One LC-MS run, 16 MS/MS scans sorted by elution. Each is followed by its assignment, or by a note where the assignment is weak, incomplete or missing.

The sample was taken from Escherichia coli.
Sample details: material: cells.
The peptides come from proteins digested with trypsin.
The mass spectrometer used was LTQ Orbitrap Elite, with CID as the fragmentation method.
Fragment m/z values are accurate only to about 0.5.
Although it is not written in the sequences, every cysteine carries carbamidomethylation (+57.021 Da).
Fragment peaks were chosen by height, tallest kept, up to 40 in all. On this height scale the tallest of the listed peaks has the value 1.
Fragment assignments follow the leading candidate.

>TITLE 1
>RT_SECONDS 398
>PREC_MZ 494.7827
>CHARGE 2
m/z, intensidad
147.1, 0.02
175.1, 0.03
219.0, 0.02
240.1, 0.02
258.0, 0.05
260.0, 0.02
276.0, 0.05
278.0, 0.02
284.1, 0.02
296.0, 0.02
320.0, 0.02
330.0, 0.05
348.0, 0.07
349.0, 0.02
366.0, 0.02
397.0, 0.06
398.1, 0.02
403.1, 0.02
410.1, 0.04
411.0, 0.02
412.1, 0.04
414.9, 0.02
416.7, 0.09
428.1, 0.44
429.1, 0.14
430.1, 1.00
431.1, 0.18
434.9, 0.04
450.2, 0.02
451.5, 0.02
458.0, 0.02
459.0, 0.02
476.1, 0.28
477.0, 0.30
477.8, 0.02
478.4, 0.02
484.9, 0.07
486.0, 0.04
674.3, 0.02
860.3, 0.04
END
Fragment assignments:
y(8): 860.3
y(1): 175.1
y(6): 674.3
Putative IDs:
#1 KGESANVKR (0.50)
#2 QSAKAAREK (0.15)
Precursor neutral mass: 987.551 Da

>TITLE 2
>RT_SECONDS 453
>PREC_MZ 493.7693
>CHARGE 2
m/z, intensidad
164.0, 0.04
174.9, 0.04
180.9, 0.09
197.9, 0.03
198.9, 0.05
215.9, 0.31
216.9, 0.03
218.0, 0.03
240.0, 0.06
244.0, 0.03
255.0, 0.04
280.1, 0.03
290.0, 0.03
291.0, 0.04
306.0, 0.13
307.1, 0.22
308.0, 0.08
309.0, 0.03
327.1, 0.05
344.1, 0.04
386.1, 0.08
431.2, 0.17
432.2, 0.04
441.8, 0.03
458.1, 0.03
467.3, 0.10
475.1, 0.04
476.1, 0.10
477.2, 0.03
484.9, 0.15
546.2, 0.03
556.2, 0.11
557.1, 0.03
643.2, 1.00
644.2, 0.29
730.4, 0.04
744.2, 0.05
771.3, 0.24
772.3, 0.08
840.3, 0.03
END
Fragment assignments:
y(6): 643.2
b(2) or y(4)++: 215.9
y(6) iso1: 644.2
y(7): 771.3
y(4): 431.2
precursor-H2O++: 484.9
b(5): 556.2
y(7)++: 386.1
y(7) iso1: 772.3
b(3)-NH3: 327.1
b(2)-NH3: 198.9
y(4) iso1: 432.2
b(3): 344.1
b(5) iso1: 557.1
b(2)-H2O: 197.9
b(8): 840.3
y(2): 218.0
y(5): 546.2
Putative IDs:
#1 SQKPDVNAK (0.99)
Precursor neutral mass: 985.524 Da

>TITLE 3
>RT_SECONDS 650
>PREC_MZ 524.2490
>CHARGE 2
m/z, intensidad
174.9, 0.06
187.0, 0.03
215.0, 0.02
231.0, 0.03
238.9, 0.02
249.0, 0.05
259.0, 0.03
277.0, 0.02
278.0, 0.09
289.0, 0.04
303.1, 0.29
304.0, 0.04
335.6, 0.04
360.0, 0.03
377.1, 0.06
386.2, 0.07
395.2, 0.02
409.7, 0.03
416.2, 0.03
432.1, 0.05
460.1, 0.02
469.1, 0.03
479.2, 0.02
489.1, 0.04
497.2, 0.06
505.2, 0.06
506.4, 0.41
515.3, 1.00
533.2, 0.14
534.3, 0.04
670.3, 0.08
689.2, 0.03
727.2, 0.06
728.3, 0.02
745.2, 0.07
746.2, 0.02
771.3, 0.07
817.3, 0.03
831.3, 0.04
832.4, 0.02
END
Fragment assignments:
precursor-H2O++: 515.3
y(2): 303.1
y(4): 533.2
y(5): 670.3
b(6): 745.2
y(6): 771.3
y(6)++: 386.2
b(4)-H2O: 497.2
b(6)-H2O: 727.2
y(1): 174.9
y(3): 432.1
a(2): 249.0
y(4) iso1: 534.3
y(5)++: 335.6
b(3)-H2O: 360.0
b(2)-H2O: 259.0
b(6) iso1: 746.2
b(6)-H2O iso1: 728.3
b(2): 277.0
Putative IDs:
#1 EFTHTEQR (0.99)
Precursor neutral mass: 1046.483 Da

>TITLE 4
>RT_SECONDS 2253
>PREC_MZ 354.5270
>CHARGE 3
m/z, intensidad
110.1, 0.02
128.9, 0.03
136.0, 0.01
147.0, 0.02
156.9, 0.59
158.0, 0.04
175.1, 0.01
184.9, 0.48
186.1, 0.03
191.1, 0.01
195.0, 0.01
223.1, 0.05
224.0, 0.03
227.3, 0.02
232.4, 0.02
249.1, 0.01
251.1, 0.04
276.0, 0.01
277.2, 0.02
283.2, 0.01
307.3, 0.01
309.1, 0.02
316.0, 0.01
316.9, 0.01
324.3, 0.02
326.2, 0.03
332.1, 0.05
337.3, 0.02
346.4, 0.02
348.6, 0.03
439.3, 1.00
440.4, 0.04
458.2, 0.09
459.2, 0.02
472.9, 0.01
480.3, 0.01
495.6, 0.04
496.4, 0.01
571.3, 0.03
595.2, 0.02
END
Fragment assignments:
y(7)++: 439.3
a(2): 156.9
b(2): 184.9
b(8)++: 458.2
b(3): 332.1
y(8)++: 495.6
precursor-H2O+++: 348.6
b(5)-H2O: 571.3
y(1): 147.0
Putative IDs:
#1 ALFKEPNDK (0.90)
Precursor neutral mass: 1060.559 Da

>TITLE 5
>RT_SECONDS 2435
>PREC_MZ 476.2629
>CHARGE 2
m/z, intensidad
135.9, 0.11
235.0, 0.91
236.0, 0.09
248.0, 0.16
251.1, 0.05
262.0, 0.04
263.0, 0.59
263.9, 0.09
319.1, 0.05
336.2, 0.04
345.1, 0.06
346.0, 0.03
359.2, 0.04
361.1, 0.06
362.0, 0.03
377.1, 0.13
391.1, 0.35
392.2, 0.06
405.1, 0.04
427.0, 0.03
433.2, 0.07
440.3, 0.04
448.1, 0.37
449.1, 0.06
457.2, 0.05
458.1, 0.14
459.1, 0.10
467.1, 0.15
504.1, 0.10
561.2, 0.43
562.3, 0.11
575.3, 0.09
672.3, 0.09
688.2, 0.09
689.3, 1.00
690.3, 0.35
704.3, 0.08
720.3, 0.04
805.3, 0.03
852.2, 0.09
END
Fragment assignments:
y(6): 689.3
a(2): 235.0
b(2): 263.0
y(5): 561.2
y(4): 448.1
y(6) iso1: 690.3
b(3): 391.1
y(2): 248.0
precursor-H2O++: 467.1
y(3): 377.1
y(5) iso1: 562.3
imm(Y): 135.9
b(4): 504.1
y(7): 852.2
b(5): 575.3
y(6)-NH3: 672.3
b(6): 704.3
y(4) iso1: 449.1
y(6)++: 345.1
b(3) iso1: 392.2
y(6)-H2O++: 336.2
y(3)-H2O: 359.2
b(7): 805.3
Putative IDs:
#1 VYQLAETK (0.99)
Precursor neutral mass: 950.511 Da

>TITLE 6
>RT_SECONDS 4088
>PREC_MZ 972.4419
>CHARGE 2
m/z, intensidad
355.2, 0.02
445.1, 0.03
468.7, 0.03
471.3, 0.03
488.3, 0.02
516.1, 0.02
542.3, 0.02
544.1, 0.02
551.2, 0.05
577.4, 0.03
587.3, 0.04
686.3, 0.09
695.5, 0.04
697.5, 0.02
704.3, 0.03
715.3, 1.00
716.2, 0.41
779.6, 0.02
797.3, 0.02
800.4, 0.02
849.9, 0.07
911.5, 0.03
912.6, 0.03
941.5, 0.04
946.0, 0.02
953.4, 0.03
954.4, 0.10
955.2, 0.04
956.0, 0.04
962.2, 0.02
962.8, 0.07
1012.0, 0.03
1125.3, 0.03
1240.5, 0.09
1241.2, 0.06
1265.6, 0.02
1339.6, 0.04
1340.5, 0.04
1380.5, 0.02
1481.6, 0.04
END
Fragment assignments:
b(7)-H2O: 686.3
y(10): 1240.5
y(4): 551.2
y(11): 1339.6
y(13): 1481.6
y(11) iso1: 1340.5
b(6)-H2O: 587.3
b(7): 704.3
y(9): 1125.3
b(4)-H2O: 445.1
b(5)-H2O: 516.1
b(12): 1265.6
Putative IDs:
#1 ELGYAAVDDETTQQTM[Oxidation]R (0.90)
Precursor neutral mass: 1942.869 Da

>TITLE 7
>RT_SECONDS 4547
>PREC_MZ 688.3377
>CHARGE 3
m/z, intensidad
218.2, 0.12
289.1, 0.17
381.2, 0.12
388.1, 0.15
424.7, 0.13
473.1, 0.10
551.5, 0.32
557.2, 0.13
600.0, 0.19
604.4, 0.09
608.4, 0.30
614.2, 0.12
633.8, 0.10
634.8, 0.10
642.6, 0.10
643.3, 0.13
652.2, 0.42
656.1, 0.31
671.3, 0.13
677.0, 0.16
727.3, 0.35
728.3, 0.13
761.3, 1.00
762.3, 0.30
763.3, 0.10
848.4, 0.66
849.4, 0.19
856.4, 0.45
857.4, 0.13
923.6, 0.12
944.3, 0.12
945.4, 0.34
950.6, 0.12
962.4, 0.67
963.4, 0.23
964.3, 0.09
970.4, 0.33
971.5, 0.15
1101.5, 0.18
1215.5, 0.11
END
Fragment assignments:
b(7): 856.4
b(9)++: 551.5
y(7)++: 388.1
b(7) iso1: 857.4
y(10)++: 604.4
Putative IDs:
#1 RIVIGWMDMWESPMPSK (0.45)
#2 VVISAYFSGSETGMMTLNR (0.05)
Precursor neutral mass: 2061.991 Da

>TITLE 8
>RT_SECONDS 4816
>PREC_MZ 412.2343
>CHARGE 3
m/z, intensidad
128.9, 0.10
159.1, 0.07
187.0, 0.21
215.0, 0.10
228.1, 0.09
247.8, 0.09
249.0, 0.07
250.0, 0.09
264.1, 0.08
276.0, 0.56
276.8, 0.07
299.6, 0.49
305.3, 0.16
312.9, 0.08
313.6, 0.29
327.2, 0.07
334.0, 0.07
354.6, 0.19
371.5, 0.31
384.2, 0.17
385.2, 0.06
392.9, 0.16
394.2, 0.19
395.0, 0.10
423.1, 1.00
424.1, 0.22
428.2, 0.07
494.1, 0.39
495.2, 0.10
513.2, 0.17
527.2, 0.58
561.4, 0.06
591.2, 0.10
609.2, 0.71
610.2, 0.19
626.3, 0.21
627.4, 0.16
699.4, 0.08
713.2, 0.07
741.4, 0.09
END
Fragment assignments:
y(3): 423.1
y(5): 609.2
b(5): 527.2
y(2): 276.0
y(4): 494.1
b(7)++: 371.5
b(6)++: 313.6
y(3) iso1: 424.1
b(6): 626.3
y(6)++: 354.6
y(5) iso1: 610.2
y(5)++ or b(6)-NH3++: 305.3
y(5)-H2O: 591.2
y(4) iso1: 495.2
b(2): 228.1
b(7): 741.4
b(5)++: 264.1
Putative IDs:
#1 VKDAIVDAFTR (0.99)
Precursor neutral mass: 1233.681 Da

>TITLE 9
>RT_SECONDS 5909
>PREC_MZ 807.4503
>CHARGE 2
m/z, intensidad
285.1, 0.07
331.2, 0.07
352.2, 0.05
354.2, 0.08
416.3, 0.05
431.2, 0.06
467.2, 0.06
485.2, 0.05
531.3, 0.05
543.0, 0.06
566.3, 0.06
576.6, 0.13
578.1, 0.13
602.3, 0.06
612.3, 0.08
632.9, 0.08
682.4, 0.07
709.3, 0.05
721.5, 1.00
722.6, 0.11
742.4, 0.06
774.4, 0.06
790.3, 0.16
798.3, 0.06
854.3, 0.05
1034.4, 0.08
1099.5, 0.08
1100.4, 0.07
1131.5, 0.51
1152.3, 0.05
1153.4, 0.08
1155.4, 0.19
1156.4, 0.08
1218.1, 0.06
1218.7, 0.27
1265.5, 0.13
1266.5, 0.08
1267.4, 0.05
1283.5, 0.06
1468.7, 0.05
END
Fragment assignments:
y(14)++: 721.5
b(13)-H2O: 1265.5
b(12)-NH3: 1153.4
y(11): 1099.5
b(6): 612.3
y(3): 331.2
y(11) iso1: 1100.4
y(8)-H2O: 742.4
precursor-H2O++: 798.3
y(6): 602.3
b(13): 1283.5
b(4): 416.3
b(8): 854.3
y(5): 531.3
b(12)-H2O: 1152.3
Putative IDs:
#1 GDSRVPEISAASILAK (0.99)
Precursor neutral mass: 1612.886 Da

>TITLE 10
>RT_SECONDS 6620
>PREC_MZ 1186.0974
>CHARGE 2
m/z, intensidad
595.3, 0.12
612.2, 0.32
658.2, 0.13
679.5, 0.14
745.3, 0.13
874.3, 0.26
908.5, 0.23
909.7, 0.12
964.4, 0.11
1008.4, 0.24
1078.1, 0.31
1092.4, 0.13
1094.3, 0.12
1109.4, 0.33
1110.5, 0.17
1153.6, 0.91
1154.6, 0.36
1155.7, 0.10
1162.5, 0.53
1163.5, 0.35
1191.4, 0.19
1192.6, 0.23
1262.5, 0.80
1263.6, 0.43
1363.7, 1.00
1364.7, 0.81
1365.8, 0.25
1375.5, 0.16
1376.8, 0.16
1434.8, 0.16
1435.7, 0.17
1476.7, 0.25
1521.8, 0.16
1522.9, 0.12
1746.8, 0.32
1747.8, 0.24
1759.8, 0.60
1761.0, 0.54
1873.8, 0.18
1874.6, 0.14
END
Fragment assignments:
y(12): 1363.7
y(10): 1153.6
y(12) iso1: 1364.7
y(10) iso1: 1154.6
y(16): 1746.8
y(16)++: 874.3
y(16) iso1: 1747.8
b(10): 1008.4
y(13) iso1: 1435.7
y(13): 1434.8
y(14): 1521.8
y(5): 658.2
y(14) iso1: 1522.9
Putative IDs:
#1 MDASGYPQSAPLPANNVLQIER (0.90)
Precursor neutral mass: 2370.180 Da

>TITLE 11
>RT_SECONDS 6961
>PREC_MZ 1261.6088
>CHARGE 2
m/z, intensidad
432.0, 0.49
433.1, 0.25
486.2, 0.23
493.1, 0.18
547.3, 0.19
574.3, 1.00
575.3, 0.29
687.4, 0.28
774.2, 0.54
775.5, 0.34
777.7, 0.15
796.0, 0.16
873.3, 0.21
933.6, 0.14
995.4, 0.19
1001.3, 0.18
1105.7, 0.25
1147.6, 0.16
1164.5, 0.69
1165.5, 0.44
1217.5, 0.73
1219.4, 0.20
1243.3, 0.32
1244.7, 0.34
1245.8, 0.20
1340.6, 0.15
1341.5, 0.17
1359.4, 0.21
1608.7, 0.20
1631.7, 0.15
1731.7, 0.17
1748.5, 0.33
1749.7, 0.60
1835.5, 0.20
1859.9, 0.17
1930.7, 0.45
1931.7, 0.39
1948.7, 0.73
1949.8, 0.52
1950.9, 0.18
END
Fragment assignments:
y(5): 574.3
b(17): 1948.7
y(10): 1164.5
y(7): 774.2
b(17) iso1: 1949.8
b(17)-H2O: 1930.7
y(10) iso1: 1165.5
b(17)-H2O iso1: 1931.7
b(15): 1748.5
y(5) iso1: 575.3
y(6): 687.4
y(8): 873.3
b(16): 1835.5
y(14): 1608.7
y(9): 1001.3
b(12)-NH3: 1341.5
b(15)-NH3: 1731.7
y(10)-NH3: 1147.6
b(14)-H2O: 1631.7
b(12)-H2O: 1340.6
Putative IDs:
#1 DVNAYTSYDETVYQVSLPTTQK (0.90)
Precursor neutral mass: 2521.203 Da

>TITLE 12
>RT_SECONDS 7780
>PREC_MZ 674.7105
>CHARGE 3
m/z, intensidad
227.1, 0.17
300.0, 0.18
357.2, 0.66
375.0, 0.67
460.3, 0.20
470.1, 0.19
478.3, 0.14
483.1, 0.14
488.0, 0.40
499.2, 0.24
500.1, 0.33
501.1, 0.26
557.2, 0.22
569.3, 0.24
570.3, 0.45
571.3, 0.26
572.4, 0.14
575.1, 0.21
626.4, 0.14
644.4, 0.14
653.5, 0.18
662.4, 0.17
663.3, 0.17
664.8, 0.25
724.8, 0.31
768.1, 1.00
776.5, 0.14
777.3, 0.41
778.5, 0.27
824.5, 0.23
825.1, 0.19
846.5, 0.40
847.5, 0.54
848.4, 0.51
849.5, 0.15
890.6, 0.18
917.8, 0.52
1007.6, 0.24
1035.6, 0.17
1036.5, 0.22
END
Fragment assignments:
y(14)++: 768.1
b(3): 375.0
y(16)++: 917.8
b(4): 488.0
y(13)++ or b(13)-H2O++: 724.8
y(15)++: 824.5
b(5)-H2O: 557.2
b(5): 575.1
b(4)-H2O or y(8)++: 470.1
y(6): 653.5
y(9): 1035.6
Putative IDs:
#1 STWLSSPEVPVWPLPAKK (0.90)
Precursor neutral mass: 2021.110 Da

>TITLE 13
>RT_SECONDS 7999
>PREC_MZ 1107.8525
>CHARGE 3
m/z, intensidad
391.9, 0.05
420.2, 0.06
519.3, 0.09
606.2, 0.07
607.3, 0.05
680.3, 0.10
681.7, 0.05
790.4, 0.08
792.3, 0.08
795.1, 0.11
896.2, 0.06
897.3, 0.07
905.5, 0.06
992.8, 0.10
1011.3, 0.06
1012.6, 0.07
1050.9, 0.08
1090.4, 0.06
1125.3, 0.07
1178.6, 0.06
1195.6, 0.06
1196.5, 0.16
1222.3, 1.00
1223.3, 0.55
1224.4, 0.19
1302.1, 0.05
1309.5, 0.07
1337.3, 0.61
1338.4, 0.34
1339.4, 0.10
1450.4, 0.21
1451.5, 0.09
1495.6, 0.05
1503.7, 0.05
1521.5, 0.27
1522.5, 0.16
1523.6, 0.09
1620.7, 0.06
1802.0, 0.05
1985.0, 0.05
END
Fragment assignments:
y(10): 1222.3
y(11): 1337.3
y(10) iso1: 1223.3
y(11) iso1: 1338.4
y(13): 1521.5
y(12): 1450.4
y(13) iso1: 1522.5
y(6): 795.1
b(18)++: 992.8
y(5): 680.3
y(12) iso1: 1451.5
b(19)++: 1050.9
y(9): 1125.3
y(7): 896.2
b(10): 1195.6
y(14): 1620.7
b(18): 1985.0
Putative IDs:
#1 ITDFQDYQAIIGHQAVALDPNDTDQMDMR (0.90)
Precursor neutral mass: 3320.536 Da

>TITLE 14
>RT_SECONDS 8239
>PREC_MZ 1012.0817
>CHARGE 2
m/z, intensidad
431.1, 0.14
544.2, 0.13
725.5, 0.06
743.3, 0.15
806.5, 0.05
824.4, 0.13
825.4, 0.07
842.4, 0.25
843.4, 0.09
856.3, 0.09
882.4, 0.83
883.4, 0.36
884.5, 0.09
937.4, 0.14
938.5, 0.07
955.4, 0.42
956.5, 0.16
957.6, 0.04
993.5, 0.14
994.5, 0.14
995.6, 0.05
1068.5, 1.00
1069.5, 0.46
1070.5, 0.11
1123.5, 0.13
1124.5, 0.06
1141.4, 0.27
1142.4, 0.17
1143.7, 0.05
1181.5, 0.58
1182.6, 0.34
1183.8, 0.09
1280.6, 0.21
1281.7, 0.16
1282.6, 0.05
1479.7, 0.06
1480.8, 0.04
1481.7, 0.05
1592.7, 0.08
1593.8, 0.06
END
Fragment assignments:
y(10): 1068.5
y(8): 882.4
y(11): 1181.5
y(10) iso1: 1069.5
b(10): 955.4
y(8) iso1: 883.4
y(11) iso1: 1182.6
b(12): 1141.4
b(9): 842.4
y(12): 1280.6
b(12) iso1: 1142.4
y(12) iso1: 1281.7
b(10) iso1: 956.5
b(8): 743.3
y(4): 431.1
y(9)-H2O: 993.5
b(10)-H2O: 937.4
b(9)-H2O: 824.4
y(5): 544.2
b(12)-H2O: 1123.5
b(9) iso1: 843.4
b(16): 1592.7
b(9)-H2O iso1: 825.4
b(10)-H2O iso1: 938.5
b(16) iso1: 1593.8
b(15): 1479.7
Putative IDs:
#1 VASGLDSLVLGEPQILGQVK (0.90)
Precursor neutral mass: 2022.149 Da

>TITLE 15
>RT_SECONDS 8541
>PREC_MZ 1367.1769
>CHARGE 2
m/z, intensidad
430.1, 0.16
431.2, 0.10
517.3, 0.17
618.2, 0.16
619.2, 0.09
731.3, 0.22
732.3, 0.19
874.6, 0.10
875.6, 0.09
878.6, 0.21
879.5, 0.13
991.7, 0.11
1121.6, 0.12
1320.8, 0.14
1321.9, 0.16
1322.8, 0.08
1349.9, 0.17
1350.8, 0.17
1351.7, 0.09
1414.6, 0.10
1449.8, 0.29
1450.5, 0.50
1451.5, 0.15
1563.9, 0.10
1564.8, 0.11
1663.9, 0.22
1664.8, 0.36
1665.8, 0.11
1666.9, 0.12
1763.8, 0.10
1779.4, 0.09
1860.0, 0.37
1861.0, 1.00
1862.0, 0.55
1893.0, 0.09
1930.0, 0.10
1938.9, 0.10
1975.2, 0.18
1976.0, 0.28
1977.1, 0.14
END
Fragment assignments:
y(17): 1860.0
y(13): 1449.8
y(7): 731.3
y(15): 1663.9
y(8): 878.6
y(18): 1975.2
y(5): 517.3
y(6): 618.2
y(4): 430.1
y(12): 1320.8
y(8) iso1: 879.5
y(9): 991.7
b(9): 874.6
Putative IDs:
#1 GEAELASTDPVTIEAEELFITSPEGK (0.90)
Precursor neutral mass: 2732.339 Da

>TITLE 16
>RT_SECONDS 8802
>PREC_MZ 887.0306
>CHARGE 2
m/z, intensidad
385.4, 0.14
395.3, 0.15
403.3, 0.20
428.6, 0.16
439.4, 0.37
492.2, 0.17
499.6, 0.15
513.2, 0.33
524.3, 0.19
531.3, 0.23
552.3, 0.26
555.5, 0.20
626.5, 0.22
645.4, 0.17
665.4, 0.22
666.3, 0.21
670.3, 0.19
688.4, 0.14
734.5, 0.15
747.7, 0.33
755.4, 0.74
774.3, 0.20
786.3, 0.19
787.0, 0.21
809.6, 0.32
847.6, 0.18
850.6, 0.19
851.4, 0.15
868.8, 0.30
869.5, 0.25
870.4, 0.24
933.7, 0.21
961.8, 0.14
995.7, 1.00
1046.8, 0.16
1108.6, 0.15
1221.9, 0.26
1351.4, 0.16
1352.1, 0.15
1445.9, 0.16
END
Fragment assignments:
y(9): 995.7
y(7): 809.6
y(11): 1221.9
b(5): 552.3
b(6): 665.4
y(14)++: 774.3
b(8)-H2O: 847.6
b(14)-H2O: 1445.9
y(10): 1108.6
a(4): 395.3
Putative IDs:
#1 ILPVELISVDSALIYK (0.90)
Precursor neutral mass: 1772.047 Da